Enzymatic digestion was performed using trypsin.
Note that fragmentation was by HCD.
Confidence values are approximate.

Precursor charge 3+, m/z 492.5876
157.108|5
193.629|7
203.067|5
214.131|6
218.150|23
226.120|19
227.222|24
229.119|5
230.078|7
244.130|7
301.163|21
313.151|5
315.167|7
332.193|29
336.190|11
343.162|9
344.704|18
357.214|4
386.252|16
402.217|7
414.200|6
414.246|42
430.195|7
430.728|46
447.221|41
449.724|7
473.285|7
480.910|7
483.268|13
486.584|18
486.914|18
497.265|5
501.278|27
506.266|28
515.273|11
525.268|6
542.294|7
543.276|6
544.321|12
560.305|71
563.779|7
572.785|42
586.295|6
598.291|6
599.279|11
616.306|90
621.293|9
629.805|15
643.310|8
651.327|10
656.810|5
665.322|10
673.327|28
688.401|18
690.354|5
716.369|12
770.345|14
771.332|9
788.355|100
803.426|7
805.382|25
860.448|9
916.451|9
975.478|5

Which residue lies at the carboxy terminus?
K, lysine.

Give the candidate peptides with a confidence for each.
RGSLSDGDKLDNAK - very strong

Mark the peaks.
internal-SD	203.067
b2	214.131
y2	218.150
internal-LD	229.119
internal-DN	230.078
internal-DK	244.130
b3	301.163
y3-NH3	315.167
y3	332.193
y6-NH3(2+)	336.190
internal-LDN	343.162
y6(2+)	344.704
internal-DKL	357.214
a4	386.252
y7(2+)	402.217
internal-LDNA	414.200
b4	414.246
y4-NH3	430.195
y8(2+)	430.728
y4	447.221
b9-H2O(2+)	449.724
a5	473.285
b5-H2O	483.268
parent-H2O(3+)	486.584
parent-NH3(3+)	486.914
b5	501.278
b10-H2O(2+)	506.266
b10(2+)	515.273
y5-H2O	542.294
y5-NH3	543.276
y5	560.305
b11-H2O(2+)	563.779
b11(2+)	572.785
b6-H2O	598.291
b6-NH3	599.279
b6	616.306
b12-NH3(2+)	621.293
b12(2+)	629.805
y13-H2O(2+)	651.327
b13-NH3(2+)	656.810
b13(2+)	665.322
b7	673.327
y6	688.401
b8-H2O	770.345
b8-NH3	771.332
b8	788.355
y7	803.426
y8	860.448
b9	916.451
y9	975.478